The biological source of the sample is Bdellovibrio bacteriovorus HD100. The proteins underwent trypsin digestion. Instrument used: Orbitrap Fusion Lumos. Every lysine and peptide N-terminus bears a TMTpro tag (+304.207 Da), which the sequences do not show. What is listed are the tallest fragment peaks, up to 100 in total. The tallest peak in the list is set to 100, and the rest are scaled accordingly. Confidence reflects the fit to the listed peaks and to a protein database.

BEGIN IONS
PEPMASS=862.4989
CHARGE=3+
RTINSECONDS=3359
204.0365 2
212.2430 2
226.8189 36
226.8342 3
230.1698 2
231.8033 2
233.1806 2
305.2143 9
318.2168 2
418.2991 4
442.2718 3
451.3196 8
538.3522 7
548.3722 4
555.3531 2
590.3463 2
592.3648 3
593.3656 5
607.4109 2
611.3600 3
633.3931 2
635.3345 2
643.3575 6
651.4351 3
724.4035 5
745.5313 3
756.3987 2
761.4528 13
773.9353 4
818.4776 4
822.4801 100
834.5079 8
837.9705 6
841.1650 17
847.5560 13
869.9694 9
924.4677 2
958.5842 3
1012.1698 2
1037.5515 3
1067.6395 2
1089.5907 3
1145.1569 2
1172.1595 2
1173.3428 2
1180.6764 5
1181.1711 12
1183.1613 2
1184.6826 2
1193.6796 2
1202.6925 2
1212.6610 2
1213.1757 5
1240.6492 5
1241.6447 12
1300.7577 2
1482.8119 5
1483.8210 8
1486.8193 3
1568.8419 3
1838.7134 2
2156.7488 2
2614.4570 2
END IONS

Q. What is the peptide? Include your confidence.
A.
1) M[Oxidation]GTNEKPEVQPVISK	99%

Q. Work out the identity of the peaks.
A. 451.3196 [y1], 538.3522 [y2], 651.4351 [y3], 847.5560 [y5], 643.3575 [b6++], 756.3987 [b8++], 869.9694 [b10++], 958.5842 [y6-NH3], 593.3656 [y8-H2O++], 841.1650 [parent-CH4SO+++], 305.2143 [cleaved tag]

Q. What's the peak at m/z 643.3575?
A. The peak at m/z 643.3575 is the ion b6++, which here means the first 6 residues (MGTNEK), charge 2+.

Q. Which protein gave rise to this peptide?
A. Putative Mg chelatase (Bd2797, Q6MJI0), residues 219 to 233.